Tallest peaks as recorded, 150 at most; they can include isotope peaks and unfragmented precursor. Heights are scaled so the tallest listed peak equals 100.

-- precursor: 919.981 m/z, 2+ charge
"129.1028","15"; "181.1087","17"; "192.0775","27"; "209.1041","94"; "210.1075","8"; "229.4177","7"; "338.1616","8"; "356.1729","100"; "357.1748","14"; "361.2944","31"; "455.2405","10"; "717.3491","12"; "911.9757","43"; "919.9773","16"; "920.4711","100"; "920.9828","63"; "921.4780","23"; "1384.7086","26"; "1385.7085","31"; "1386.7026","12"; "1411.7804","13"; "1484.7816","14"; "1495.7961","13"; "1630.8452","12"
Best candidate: AHFVSNIDGTHLAETVK (confidence 0.60) or something unlisted (confidence 0.40)
Fragment annotation: {"129.10": "y1-H2O", "181.11": "a2", "209.10": "b2", "210.11": "b2 13C", "338.16": "b3-H2O", "356.17": "b3", "357.17": "b3 13C", "455.24": "b4", "919.98": "precursor²⁺", "1384.71": "y13", "1385.71": "y13 13C", "1386.70": "y13 13C2", "1630.85": "y15"}

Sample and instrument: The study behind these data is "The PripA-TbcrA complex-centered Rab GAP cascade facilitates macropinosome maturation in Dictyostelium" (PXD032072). This sample is of Dictyostelium discoideum origin. The study identifies the PripA-TbcrA complex acting as a Rab GAP cascade during macropinosome maturation in Dictyostelium. Proteins bound to PripA-GFP were pulled down with anti-GFP beads, separated by SDS-PAGE, and each lane was cut into three slices for LC-MS/MS. Proteins were subjected to digestion with trypsin. Instrument: Q Exactive; fragmentation: HCD.